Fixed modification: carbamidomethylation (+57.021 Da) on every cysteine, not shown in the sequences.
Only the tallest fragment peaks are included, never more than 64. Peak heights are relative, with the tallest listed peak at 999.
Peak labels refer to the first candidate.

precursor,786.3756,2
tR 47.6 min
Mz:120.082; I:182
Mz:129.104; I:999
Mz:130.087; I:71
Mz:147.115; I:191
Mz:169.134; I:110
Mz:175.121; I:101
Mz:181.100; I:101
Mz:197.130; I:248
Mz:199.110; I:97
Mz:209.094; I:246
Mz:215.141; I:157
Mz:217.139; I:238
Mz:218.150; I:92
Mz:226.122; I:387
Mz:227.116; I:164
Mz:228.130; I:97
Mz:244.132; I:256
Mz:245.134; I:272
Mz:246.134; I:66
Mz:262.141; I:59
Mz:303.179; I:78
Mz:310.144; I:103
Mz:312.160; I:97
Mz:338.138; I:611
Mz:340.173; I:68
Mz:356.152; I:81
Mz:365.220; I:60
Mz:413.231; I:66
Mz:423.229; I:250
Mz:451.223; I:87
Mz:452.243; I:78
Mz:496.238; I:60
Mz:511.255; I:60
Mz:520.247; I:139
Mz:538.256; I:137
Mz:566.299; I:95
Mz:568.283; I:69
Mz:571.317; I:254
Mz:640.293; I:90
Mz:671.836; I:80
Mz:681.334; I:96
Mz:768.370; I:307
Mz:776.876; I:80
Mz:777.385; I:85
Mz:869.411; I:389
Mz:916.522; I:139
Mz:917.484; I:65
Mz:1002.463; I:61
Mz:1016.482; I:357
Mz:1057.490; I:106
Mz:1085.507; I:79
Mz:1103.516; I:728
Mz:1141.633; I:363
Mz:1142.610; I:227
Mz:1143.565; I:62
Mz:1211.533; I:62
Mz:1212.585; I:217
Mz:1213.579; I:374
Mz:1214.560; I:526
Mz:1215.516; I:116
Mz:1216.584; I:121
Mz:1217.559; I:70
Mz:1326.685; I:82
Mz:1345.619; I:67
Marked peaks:
mz,ion
147.12,y1 +K
218.15,y2 +A
365.22,y3 +F
452.24,y4 +S
566.30,y5 +N
681.33,y6 +D
768.37,y7 +S
869.41,y8 +T
1016.48,y9 +F
1103.52,y10 +S
1216.58,y11 +I
1345.62,y12 +E
356.15,b3 +EPE
129.10,y1-H2O
130.09,y1-NH3
1085.51,y10-H2O
209.09,b2-H2O
338.14,b3-H2O
451.22,b4-H2O
538.26,b5-H2O
199.11,a2
120.08,F immonium
Rank 1: EPEISFTSDNSFAK (confident)
PTMs: none
Molecular formula: C69H102N16O26
Monoisotopic mass: 1570.7151 Da
Precursor mass error: +13.7 ppm
Bonds covered: 12 of 13
From protein: UDP-glucose:glycoprotein glucosyltransferase 1 (UGGT1, Q9NYU2)
Position in protein: 1042-1055
Specificity: one end was not made by the enzyme

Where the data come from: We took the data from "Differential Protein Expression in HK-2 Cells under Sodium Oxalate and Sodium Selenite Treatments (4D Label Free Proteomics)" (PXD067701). Origin (species): Homo sapiens. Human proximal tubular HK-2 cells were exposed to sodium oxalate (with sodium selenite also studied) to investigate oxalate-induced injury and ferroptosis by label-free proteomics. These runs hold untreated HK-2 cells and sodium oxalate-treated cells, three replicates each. Conditions of this sample: strain: HK-2; material: cells. enzyme=trypsin. Peptides were fragmented with HCD and the spectra were recorded on Q Exactive.